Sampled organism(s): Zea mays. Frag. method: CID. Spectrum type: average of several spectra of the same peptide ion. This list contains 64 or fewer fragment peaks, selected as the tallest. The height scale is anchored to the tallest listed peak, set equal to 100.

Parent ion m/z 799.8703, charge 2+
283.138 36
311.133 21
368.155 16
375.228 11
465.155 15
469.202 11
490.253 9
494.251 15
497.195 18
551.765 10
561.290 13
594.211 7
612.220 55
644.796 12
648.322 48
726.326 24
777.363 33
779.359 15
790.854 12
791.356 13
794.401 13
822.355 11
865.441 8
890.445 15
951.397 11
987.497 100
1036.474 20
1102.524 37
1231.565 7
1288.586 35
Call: FYGEDPLESADLSR, confident, 99%
Formula: C70H103N17O26
Calculated mass: 1597.7260 Da
Order not shown by the fragments: L12-R14
Peak assignments: y3 375.228, y4 490.253, y5 561.290, y6 648.322, y7 777.363, y8 890.445, y9 987.497, y9²⁺ 494.251, y10 1102.524, y10²⁺ 551.765, y11 1231.565, y12 1288.586, y12²⁺ 644.796, y13²⁺ 726.326, b2 311.133, b3 368.155, b4 497.195, b5 612.220, b7 822.355, b8 951.397, b5-H2O 594.211, a2 283.138, a4 469.202, precursor-H2O²⁺ 790.854, internal YGED 465.155, precursor-H2O²⁺ 13C 791.356